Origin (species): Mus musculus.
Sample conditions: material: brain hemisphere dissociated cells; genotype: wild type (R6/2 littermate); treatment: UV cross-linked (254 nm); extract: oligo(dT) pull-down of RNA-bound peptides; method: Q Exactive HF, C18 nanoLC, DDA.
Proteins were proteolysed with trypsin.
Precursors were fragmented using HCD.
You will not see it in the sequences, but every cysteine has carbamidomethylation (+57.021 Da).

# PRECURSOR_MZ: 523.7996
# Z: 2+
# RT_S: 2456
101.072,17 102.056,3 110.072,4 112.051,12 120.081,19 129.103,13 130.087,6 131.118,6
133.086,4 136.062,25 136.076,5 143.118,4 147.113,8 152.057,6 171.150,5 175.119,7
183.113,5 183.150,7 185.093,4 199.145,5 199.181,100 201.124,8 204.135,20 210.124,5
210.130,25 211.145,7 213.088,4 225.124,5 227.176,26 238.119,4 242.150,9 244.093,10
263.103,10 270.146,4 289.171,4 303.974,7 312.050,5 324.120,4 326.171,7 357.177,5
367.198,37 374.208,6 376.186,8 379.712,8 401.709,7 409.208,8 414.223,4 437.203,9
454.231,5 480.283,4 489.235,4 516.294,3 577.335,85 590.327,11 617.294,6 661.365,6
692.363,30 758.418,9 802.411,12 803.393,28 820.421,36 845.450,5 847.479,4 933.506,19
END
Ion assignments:
| m/z | ion |
|---|---|
| 101.072 | Q immonium |
| 129.103 | y(1)-H2O+ |
| 130.087 | y(1)-NH3+ |
| 136.076 | Y immonium |
| 147.113 | y(1)+ |
| 183.150 | int. PI-CO |
| 185.093 | int. DP-CO |
| 199.181 | a(2)+ |
| 204.135 | y(2)+ |
| 211.145 | int. PI |
| 213.088 | int. DP |
| 227.176 | b(2)+ |
| 242.150 | int. LQ |
| 244.093 | int. QD |
| 289.171 | y(5)++ |
| 326.171 | int. DPI |
| 357.177 | int. LQD |
| 367.198 | y(3)+ |
| 374.208 | int. PIY |
| 401.709 | y(7)-H2O++ |
| 454.231 | int. LQDP |
| 480.283 | y(4)+ |
| 489.235 | int. DPIY |
| 577.335 | y(5)+ |
| 692.363 | y(6)+ |
| 802.411 | y(7)-H2O+ |
| 803.393 | y(7)-NH3+ |
| 820.421 | y(7)+ |
| 933.506 | y(8)+ |
Best match: ILQDPIYGK
Match confidence: secure
Mods: none
Calculated mass: 1045.5808 Da
Precursor mass error: +3.7 ppm
Cleavages seen: 8 of 8
Protein: Vacuolar protein sorting-associated protein 8 homolog (Vps8, Q0P5W1)
Organism: Mus musculus